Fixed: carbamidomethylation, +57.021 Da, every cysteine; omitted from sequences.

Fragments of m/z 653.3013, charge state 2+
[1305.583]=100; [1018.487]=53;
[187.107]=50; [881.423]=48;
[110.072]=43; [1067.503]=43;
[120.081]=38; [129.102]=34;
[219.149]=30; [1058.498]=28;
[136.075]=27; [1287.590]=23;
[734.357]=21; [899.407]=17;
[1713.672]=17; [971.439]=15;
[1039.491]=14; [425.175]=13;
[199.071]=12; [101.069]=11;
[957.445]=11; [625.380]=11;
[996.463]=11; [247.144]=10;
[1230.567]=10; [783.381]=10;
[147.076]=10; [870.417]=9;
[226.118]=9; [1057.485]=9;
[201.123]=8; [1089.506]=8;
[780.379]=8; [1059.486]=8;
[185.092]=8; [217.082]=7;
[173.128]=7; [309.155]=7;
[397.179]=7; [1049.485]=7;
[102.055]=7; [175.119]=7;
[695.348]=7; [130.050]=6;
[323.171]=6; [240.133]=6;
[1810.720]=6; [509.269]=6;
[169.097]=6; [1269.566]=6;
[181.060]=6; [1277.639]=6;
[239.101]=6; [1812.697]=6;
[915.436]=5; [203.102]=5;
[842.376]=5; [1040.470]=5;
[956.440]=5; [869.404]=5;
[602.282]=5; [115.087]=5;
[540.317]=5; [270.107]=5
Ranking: {"[+42.0106]-SSAHFNRGPAYG": 0.99}
PTMs: acetylation on the N-terminus; Calculated mass: 1304.5898 Da; Intensity explained: 43%; Bond coverage: 10 of 11; Protein: Calponin-1 (Cnn1, Q08091); Residues: 2-13; Protein's organism: Mus musculus; Neutral mass: 1304.588 Da; Order taken from the database: N6-R7
Identified fragments: y2 (239.101), y7 (734.357), y8 (881.423), y9 (1018.487), y10 (1089.506), b1 (130.050), b2 (217.082), b4 (425.175), b7 (842.376), b8 (899.407), b9 (996.463), b10 (1067.503), b11 (1230.567), b2-H2O (199.071), b3-H2O (270.107), b10-H2O (1049.485), a1 (102.055), a4 (397.179), internal PA (169.097), internal GPA (226.118), imm H (110.072), imm F (120.081), imm Y (136.075)

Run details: Sample from Mus musculus. Peptidomics of mouse enteroendocrine cells (FACS-purified NeuroD1/YFP-positive cells), gastrointestinal tissue and primary intestinal culture supernatants to identify novel gut-derived peptides. Designs include regional comparison along the gut, basal versus forskolin/IBMX/glucose-stimulated secretion, and lean versus high fat diet-fed mice. Selected candidate peptides were then tested in vivo for effects on glucose tolerance. Protease digestion: not performed. The data come from Q Exactive.